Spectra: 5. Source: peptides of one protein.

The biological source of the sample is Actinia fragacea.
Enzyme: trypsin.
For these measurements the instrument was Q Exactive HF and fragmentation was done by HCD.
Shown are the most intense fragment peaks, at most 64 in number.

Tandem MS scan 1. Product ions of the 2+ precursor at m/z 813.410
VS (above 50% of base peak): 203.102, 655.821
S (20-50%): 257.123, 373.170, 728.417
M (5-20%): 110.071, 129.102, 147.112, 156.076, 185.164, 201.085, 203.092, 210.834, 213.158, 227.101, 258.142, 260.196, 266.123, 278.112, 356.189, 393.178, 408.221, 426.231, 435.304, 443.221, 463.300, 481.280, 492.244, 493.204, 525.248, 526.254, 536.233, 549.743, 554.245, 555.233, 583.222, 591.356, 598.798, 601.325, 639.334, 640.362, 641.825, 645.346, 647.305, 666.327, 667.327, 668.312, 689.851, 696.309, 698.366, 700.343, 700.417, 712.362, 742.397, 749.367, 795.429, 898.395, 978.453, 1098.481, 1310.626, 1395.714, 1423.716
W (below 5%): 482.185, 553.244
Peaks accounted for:
y2 +PS 203.102
y8 898.395
b2 +VI 213.158
b4 +LH 463.300
b5 +Q 591.356
b6 +H 728.417
b10^2 598.798
b11 +N 1310.626
b11^2 655.821
b12 +I 1423.716
b12^2 712.362
y5-H2O 526.254
b11-NH3^2 647.305
a2 185.164
a4 435.304
a6 700.417
a12 1395.714
internal HQ 266.123
internal PPC[Carbamidomethyl]NN 583.222
internal PPC[Carbamidomethyl]NNI 696.309
imm(H) 110.071
Top candidate: VILHQHPPC[Carbamidomethyl]NNIPS, 0.99

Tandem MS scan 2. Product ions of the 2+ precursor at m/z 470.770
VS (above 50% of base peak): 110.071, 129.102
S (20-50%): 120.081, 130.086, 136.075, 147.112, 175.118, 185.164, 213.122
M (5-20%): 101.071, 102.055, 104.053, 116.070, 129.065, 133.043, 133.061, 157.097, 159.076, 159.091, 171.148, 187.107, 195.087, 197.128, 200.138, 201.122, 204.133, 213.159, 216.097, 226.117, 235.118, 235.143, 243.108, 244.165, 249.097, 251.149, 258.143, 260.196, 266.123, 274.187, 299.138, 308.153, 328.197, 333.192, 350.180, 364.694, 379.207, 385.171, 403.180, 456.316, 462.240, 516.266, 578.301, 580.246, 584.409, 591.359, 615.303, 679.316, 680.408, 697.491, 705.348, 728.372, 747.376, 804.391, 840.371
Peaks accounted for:
y1 +P 116.070
y2 +P 213.122
y3 +H 350.180
y5 +HQ 615.303
y5^2 308.153
y6^2 +L 364.694
b2 +VI 213.159
b5 +LHQ 591.359
a2 185.164
internal LHQ 379.207
internal HQH 403.180
internal LHQH 516.266
imm(Q) 101.071
imm(H) 110.071
Top candidate: VILHQHPP, 0.95

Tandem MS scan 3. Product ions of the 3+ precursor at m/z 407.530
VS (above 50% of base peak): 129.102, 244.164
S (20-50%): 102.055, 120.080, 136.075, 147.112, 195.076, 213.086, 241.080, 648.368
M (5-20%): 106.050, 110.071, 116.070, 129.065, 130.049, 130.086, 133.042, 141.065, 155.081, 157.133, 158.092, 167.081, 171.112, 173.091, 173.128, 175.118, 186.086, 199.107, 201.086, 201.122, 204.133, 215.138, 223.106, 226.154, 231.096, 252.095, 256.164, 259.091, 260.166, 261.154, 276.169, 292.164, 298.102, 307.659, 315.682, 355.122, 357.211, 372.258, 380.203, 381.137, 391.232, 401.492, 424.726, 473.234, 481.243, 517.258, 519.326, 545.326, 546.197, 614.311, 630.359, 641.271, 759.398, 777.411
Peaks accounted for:
y1 +K 147.112
y2 +P 244.164
y3 +K 372.258
y4 +F 519.326
y4^2 260.166
y5 +E 648.368
y6 +E 777.411
y7^2 +A 424.726
b2 +EE 259.091
y1-H2O 129.102
y1-NH3 130.086
y2-H2O 226.154
y5-H2O 630.359
y5-H2O^2 315.682
y6-H2O 759.398
y6-H2O^2 380.203
y8-NH3^2 473.234
b2-H2O 241.080
b3-H2O 355.122
a1 102.055
a2 231.096
imm(F) 120.080
Top candidate: EENAEEFKPK, 0.99

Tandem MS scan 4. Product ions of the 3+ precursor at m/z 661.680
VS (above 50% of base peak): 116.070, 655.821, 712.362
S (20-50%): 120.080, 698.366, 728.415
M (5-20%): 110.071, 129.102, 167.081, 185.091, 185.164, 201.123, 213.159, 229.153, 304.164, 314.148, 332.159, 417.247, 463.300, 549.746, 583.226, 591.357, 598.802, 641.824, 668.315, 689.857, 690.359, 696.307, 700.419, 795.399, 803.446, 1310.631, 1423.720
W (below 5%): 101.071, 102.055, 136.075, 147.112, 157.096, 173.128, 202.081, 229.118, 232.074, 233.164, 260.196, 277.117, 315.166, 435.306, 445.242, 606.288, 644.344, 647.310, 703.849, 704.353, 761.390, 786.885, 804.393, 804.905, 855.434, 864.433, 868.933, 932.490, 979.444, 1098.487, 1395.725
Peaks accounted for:
y1 +P 116.070
y2 +L 229.153
b2 +VI 213.159
b4 +LH 463.300
b5 +Q 591.357
b6 +H 728.415
b10^2 598.802
b11 +N 1310.631
b11^2 655.821
b12 +I 1423.720
b12^2 712.362
y4-H2O 445.242
b11-NH3^2 647.310
b12-NH3^2 703.849
b14-H2O^2 795.399
b15-H2O^2 868.933
a2 185.164
a4 435.306
a6 700.419
a12 1395.725
internal PS-CO 157.096
internal PS-H2O 167.081
internal PS 185.091
internal PSF-H2O 314.148
internal PSF 332.159
internal PPC[Carbamidomethyl]NN 583.226
internal PPC[Carbamidomethyl]NNI 696.307
imm(Q) 101.071
imm(H) 110.071
imm(F) 120.080
b12-NH3^2+i 704.353
Top candidate: VILHQHPPC[Carbamidomethyl]NNIPSFLP, 0.99

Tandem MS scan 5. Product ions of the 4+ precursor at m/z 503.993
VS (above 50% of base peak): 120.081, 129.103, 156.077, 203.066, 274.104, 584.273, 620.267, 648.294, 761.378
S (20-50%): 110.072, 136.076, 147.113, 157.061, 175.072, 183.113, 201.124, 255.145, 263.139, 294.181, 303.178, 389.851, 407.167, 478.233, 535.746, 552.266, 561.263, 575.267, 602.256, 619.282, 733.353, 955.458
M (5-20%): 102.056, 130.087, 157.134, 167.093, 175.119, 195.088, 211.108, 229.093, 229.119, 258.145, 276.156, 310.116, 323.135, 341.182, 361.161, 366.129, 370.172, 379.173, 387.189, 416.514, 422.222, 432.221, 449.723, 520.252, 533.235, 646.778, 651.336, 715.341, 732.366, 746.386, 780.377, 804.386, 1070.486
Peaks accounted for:
y1 +R 175.119
y2 +Q 303.178
y3 +E 432.221
y4 +E 561.263
y5 +S 648.294
y6 +L 761.378
y7^2 +H 449.723
y8 +G 955.458
y8^2 478.233
y9 +D 1070.486
y9^2 535.746
y10^2 +P 584.273
y10^3 389.851
b2 +NN 229.093
b5 +KFD 619.282
b6 +L 732.366
y10-H2O^2 575.267
b5-NH3 602.256
b6-NH3 715.341
internal GH-CO 167.093
internal LS-H2O 183.113
internal GH 195.088
internal LS 201.124
internal DL 229.119
internal DGH 310.116
internal PDGH 407.167
internal PDGHL 520.252
imm(E) 102.056
imm(H) 110.072
imm(F) 120.081
Top candidate: NNKFDLNPDGHLSEEQR, 0.99

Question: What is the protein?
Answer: Failed axon connections homolog (LOC116292858, A0A6P8HM51, Actinia tenebrosa).

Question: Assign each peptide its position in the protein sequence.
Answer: VILHQHPP (66-73), VILHQHPPCNNIPS (66-79), VILHQHPPCNNIPSFLP (66-82), NNKFDLNPDGHLSEEQR (134-150), EENAEEFKPK (301-310).

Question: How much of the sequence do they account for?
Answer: Coverage by residue: 44 of 402 (11%).